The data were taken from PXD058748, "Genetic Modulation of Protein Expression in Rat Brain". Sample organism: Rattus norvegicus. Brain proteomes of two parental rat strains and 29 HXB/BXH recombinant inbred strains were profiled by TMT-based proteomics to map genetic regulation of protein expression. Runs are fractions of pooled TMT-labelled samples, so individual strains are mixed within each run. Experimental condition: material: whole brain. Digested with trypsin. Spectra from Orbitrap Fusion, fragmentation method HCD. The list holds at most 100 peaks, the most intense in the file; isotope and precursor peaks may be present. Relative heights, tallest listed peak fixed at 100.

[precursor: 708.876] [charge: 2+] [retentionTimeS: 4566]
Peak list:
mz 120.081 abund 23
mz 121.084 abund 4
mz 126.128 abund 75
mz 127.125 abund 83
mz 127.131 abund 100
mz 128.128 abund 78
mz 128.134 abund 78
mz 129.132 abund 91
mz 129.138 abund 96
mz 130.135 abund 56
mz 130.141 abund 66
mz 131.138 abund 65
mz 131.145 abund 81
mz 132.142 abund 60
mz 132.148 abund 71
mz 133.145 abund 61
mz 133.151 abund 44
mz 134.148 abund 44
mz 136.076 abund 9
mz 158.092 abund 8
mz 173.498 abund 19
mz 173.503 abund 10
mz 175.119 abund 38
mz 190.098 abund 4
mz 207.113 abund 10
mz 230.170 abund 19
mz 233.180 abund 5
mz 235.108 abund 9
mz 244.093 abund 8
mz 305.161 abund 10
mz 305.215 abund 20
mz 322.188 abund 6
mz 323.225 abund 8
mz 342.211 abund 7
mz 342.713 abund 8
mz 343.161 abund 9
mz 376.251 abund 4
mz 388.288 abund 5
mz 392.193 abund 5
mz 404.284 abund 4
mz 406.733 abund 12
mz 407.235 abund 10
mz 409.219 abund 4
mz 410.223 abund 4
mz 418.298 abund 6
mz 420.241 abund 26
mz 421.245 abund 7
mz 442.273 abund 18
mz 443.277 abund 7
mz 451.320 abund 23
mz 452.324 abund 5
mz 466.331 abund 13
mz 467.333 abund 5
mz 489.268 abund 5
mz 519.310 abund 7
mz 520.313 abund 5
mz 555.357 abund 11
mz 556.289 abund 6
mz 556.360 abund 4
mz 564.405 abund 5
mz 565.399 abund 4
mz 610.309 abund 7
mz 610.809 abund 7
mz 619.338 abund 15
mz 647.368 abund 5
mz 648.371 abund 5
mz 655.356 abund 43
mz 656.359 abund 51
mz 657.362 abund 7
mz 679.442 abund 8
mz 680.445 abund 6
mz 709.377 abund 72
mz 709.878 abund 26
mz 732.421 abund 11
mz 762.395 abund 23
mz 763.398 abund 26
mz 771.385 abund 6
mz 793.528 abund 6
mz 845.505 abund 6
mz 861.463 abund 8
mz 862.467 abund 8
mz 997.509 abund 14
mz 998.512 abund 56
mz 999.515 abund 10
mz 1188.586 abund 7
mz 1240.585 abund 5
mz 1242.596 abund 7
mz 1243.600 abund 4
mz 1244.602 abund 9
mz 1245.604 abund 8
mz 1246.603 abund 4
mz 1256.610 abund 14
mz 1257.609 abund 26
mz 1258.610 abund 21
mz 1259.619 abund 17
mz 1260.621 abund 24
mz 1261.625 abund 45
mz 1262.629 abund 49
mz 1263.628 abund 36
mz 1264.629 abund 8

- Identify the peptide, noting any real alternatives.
  [TMTpro]-DVQDVFSFR
Match confidence: very high

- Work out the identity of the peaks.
  120.081 (immonium F) | 121.084 (immonium F 13C) | 126.128 (tag reporter) | 127.125 (tag reporter) | 127.131 (tag reporter) | 128.128 (tag reporter) | 128.134 (tag reporter) | 129.132 (tag reporter) | 129.138 (tag reporter) | 130.135 (tag reporter) | 130.141 (tag reporter) | 131.138 (tag reporter) | 131.145 (tag reporter) | 132.142 (tag reporter) | 132.148 (tag reporter) | 133.145 (tag reporter) | 133.151 (tag reporter) | 134.148 (tag reporter) | 158.092 (y_1-NH3) | 175.119 (y_1) | 305.161 (y_2-NH3) | 305.215 (intact tag) | 322.188 (y_2) | 343.161 (internal VQD) | 392.193 (y_3-NH3) | 409.219 (y_3) | 420.241 (b_1) | 421.245 (b_1 13C) | 519.310 (b_2) | 520.313 (b_2 13C) | 556.289 (y_4) | 647.368 (b_3) | 655.356 (y_5) | 762.395 (b_4) | 861.463 (b_5) | 862.467 (b_5 13C) | 997.509 (y_8)

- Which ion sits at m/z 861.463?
  Peak m/z 861.463 -> b_5: the first 5 residues (DVQDV), charge 1+.

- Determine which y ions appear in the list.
  y1, y2, y3, y4, y5 and y8.